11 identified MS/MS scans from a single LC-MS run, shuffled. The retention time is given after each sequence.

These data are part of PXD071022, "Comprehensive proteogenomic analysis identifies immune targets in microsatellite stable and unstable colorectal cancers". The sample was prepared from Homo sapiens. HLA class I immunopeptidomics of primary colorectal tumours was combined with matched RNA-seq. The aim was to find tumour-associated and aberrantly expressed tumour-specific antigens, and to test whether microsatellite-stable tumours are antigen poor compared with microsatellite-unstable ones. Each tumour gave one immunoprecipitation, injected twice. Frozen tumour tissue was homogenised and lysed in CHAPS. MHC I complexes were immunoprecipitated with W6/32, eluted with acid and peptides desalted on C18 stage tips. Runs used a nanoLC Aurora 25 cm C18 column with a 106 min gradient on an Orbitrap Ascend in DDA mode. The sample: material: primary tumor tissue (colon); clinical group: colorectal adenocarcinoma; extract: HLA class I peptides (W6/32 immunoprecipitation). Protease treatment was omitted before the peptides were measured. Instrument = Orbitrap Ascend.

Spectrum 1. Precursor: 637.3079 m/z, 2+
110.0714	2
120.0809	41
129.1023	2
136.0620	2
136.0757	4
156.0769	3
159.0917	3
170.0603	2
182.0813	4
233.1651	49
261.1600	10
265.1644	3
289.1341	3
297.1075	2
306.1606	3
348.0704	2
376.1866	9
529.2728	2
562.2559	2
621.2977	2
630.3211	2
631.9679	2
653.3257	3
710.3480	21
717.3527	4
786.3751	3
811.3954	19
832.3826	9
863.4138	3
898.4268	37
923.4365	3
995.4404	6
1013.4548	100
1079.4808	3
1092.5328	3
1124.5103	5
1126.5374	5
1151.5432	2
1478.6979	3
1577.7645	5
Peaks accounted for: y1 = 182.0813, y2 = 297.1075, y5 = 653.3257, y6 = 710.3480, y7 = 811.3954, y8 = 898.4268, y9 = 1013.4548, y10 = 1126.5374, b2 = 261.1600, b3 = 376.1866, b10 = 1092.5328, y9-H2O = 995.4404, a2 = 233.1651, F immonium = 120.0809, Y immonium = 136.0757
Matches:
- FLDSTGSRLDY 99%
tR = 70.0 min

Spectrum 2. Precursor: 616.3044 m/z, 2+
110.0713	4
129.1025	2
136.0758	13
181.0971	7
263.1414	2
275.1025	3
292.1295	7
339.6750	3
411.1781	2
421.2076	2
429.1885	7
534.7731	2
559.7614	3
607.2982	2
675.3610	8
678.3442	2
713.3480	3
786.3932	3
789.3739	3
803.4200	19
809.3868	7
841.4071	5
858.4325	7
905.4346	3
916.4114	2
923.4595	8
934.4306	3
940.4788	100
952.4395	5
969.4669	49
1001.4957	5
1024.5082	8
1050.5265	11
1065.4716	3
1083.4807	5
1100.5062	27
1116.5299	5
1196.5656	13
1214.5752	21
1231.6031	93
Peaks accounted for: y2 = 263.1414, y5 = 675.3610, y6 = 803.4200, y7 = 940.4788, y8(2+) = 534.7731, b2 = 292.1295, b3 = 429.1885, b5 = 713.3480, b6 = 841.4071, b6(2+) = 421.2076, b7 = 969.4669, b8 = 1100.5062, y6-NH3 = 786.3932, y7-NH3 = 923.4595, b2-NH3 = 275.1025, b3-H2O = 411.1781, b7-NH3 = 952.4395, b8-NH3 = 1083.4807, precursor-H2O(2+) = 607.2982, precursor = 1231.6031, H immonium = 110.0713, Y immonium = 136.0758
Matches:
- YQHQRQQML 99%
tR = 28.3 min

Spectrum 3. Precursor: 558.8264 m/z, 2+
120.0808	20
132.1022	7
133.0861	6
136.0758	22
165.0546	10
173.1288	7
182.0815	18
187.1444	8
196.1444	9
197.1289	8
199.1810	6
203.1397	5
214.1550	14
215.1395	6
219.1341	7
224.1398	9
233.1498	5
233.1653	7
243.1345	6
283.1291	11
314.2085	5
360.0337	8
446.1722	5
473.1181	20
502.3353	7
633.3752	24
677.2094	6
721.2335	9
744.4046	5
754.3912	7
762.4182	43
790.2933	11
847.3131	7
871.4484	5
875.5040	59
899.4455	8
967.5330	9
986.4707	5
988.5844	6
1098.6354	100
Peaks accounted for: y1 = 132.1022, y2 = 233.1498, y4 = 502.3353, y5 = 633.3752, y6 = 762.4182, y7 = 875.5040, y8 = 988.5844, y2-H2O = 215.1395, y6-H2O = 744.4046, b2-H2O = 224.1398, b6-NH3 = 754.3912, b8-H2O = 967.5330, a2 = 214.1550
Matches:
- QLLEMRLTL 99%
tR = 107.1 min

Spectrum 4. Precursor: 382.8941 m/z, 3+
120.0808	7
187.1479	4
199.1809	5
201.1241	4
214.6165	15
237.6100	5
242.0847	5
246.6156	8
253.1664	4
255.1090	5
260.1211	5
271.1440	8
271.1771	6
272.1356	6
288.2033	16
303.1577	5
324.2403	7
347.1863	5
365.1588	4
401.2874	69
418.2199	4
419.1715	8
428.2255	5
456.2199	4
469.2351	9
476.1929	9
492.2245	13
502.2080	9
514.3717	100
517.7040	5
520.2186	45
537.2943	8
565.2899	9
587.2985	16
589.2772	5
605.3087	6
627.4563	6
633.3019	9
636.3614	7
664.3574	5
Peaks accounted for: y2 = 288.2033, y3 = 401.2874, y4 = 514.3717, y5 = 627.4563, b2 = 272.1356, b3 = 419.1715, b4 = 520.2186, b5 = 633.3019, y2-NH3 = 271.1771, b2-NH3 = 255.1090, b4-CH4SO = 456.2199, b4-H2O = 502.2080, a4 = 492.2245, a5 = 605.3087
Matches:
- DRM(ox)TLLLRL 99%
tR = 85.0 min

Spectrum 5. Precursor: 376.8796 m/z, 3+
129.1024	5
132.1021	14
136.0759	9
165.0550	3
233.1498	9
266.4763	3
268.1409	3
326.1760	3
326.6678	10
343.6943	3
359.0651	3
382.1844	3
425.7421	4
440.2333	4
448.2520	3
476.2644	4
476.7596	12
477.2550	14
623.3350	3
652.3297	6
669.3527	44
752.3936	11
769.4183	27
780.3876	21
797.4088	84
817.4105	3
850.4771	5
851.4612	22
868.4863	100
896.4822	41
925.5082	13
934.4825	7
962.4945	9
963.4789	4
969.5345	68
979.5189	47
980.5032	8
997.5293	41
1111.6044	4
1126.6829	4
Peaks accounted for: y1 = 132.1021, y2 = 233.1498, b5 = 669.3527, b6 = 797.4088, b7 = 896.4822, b8 = 997.5293, b2-NH3 = 268.1409, b3-NH3 = 382.1844, b5-NH3 = 652.3297, b5-H2O(2+) = 326.1760, b5-NH3(2+) = 326.6678, b6-NH3 = 780.3876, b7-NH3(2+) = 440.2333, b8-H2O = 979.5189, b8-NH3 = 980.5032, a6 = 769.4183, a7 = 868.4863, a8 = 969.5345
Matches:
- QRNNRQVTL 99%
tR = 25.7 min

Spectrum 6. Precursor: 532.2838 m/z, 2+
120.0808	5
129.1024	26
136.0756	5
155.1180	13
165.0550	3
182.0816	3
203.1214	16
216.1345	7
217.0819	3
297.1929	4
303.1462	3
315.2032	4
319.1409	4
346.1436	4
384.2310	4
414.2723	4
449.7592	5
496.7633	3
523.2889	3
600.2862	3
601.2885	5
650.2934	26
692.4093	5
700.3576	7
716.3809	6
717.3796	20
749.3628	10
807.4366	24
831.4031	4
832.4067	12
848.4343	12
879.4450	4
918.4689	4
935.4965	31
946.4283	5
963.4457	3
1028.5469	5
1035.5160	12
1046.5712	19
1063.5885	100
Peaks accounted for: y1 = 182.0816, y2 = 319.1409, y5 = 650.2934, y6 = 749.3628, y7 = 848.4343, b2 = 216.1345, b3 = 315.2032, b4 = 414.2723, b3-H2O = 297.1929, F immonium = 120.0808, Y immonium = 136.0756
Matches:
- SKVVPFSHY 99%
tR = 50.1 min

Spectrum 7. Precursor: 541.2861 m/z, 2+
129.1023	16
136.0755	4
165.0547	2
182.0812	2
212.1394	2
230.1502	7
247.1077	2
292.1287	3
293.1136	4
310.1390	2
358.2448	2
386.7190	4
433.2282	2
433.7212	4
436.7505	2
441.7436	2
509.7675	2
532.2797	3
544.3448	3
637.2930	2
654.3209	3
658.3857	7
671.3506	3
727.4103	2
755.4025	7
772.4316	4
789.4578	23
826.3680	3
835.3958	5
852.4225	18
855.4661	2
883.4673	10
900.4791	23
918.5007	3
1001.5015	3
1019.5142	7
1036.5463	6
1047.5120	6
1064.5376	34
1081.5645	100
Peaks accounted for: y1 = 182.0812, y2 = 310.1390, y5 = 637.2930, y7 = 852.4225, b2 = 230.1502, b3 = 358.2448, b5 = 544.3448, b6 = 658.3857, b7 = 772.4316, b7(2+) = 386.7190, y2-H2O = 292.1287, y2-NH3 = 293.1136, y7-NH3 = 835.3958, b2-H2O = 212.1394, b7-NH3 = 755.4025, b8-NH3 = 883.4673, b8-H2O(2+) = 441.7436, precursor-H2O(2+) = 532.2797, precursor = 1081.5645, Y immonium = 136.0755
Matches:
- TKKSVNNQY 99%
tR = 11.5 min

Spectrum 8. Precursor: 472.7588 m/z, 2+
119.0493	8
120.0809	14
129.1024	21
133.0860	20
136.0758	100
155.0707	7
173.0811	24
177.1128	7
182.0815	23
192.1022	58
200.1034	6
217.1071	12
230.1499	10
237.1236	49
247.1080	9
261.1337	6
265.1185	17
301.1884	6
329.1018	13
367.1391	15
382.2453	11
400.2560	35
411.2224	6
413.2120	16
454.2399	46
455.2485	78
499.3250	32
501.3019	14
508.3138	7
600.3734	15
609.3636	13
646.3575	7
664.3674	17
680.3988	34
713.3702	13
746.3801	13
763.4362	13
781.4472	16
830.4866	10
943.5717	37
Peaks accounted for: y1 = 182.0815, y4 = 508.3138, y5 = 609.3636, y6 = 680.3988, y7 = 781.4472, b2 = 265.1185, b6 = 664.3674, b7 = 763.4362, b2-H2O = 247.1080, b6-H2O = 646.3575, a2 = 237.1236, int ATK = 301.1884, int ATKV = 400.2560, Y immonium = 136.0758
Matches:
- YTATKVVY 99%
tR = 43.3 min

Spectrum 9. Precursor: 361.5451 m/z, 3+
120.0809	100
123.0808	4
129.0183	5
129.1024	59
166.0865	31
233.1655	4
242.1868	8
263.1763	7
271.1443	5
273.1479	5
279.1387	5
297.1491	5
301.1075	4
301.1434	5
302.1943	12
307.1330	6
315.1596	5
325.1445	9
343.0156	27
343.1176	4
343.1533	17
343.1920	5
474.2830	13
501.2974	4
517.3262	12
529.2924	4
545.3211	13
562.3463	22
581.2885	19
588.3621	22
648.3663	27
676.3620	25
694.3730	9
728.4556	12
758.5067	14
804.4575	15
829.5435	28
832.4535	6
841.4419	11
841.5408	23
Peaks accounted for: y1 = 166.0865, y5 = 581.2885, y6 = 694.3730, y7 = 841.4419, b2 = 242.1868, int FLGR = 474.2830, F immonium = 120.0809
Matches:
- LKFLGRAMF 99%
tR = 90.6 min

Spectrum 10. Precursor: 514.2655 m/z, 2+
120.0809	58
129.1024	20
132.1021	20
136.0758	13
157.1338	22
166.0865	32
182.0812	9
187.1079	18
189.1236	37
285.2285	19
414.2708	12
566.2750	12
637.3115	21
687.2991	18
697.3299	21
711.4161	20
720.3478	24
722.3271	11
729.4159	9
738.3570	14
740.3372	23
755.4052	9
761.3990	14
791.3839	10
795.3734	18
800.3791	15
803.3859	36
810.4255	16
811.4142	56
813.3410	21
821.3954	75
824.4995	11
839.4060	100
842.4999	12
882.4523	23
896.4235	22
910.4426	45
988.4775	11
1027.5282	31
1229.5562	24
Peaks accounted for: y2 = 189.1236, b4 = 566.2750, b5 = 637.3115, b6 = 738.3570, b7 = 839.4060, b8 = 910.4426, b6-H2O = 720.3478, b7-H2O = 821.3954, a7 = 811.4142, a8 = 882.4523, precursor = 1027.5282, F immonium = 120.0809
Matches:
- DRFFATTAV 99%
tR = 73.1 min

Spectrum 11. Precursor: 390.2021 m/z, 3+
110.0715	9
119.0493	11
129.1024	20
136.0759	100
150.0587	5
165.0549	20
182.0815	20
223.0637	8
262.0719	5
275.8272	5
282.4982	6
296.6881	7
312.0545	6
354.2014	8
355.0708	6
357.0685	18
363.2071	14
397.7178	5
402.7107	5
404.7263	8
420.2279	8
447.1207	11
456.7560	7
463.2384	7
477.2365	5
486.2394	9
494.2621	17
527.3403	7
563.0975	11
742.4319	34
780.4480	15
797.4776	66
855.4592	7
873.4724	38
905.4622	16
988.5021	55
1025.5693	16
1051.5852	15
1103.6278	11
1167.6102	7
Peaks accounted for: y1 = 182.0815, b4 = 527.3403, b6 = 742.4319, b7 = 873.4724, b8(2+) = 494.2621, b6-NH3(2+) = 363.2071, b7-H2O = 855.4592, Y immonium = 136.0759
Matches:
- RKNKTNMNY 99%
tR = 12.9 min